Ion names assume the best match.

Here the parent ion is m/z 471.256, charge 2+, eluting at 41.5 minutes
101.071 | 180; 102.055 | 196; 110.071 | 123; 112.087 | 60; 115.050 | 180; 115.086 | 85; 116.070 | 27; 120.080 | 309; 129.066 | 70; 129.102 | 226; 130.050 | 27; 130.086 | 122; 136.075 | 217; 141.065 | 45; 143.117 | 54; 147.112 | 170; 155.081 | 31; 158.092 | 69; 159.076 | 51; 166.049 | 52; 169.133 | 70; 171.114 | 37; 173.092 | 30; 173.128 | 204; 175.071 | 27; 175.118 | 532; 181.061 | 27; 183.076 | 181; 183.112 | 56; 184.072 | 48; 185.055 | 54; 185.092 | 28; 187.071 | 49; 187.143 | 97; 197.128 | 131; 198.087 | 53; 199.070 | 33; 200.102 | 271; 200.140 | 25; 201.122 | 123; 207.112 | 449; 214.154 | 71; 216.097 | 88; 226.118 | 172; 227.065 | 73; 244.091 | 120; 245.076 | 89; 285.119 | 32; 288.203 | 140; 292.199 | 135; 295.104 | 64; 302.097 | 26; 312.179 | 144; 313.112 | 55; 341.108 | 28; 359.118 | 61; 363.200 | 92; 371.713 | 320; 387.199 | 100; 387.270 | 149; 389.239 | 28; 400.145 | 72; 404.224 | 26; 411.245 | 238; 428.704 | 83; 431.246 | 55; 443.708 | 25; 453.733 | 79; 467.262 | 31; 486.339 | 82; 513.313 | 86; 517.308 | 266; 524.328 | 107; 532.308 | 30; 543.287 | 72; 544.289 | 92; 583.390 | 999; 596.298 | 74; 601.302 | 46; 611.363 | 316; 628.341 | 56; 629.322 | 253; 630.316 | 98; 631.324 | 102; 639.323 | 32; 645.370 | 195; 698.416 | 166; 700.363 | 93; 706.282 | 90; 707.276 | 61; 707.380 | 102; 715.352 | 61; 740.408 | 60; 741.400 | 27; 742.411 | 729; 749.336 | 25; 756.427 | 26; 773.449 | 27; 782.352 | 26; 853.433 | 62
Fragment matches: E immonium (102.055), R-NH3 immonium (112.087), b2 (115.050), y1-NH3 (158.092), y1 (175.118), a3 (216.097), b3 (244.091), y2 (288.203), y5++ (292.199), int(GED) (302.097), b4-H2O (341.108), b4 (359.118), y3 (387.270), y4 (486.339), y5 (583.390), y6 (698.416)
Likeliest peptide: GGEDPVVIR (99%)
Molecular formula: C40H68N12O14
Bonds covered: 7 of 8
Taxon: Vibrio cholerae
Measured neutral mass: 940.497 Da

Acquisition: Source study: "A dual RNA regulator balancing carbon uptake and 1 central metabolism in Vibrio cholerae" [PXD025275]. Sample species: Vibrio cholerae O1 biovar El Tor str. N16961. Sample conditions: material: cell lysate immunoprecipitate; genotype: wild type with empty vector control; treatment: anti-FLAG pull-down; medium: LB; time: mid-log phase. Proteins were proteolysed with trypsin. Setup: Q Exactive Plus, HCD.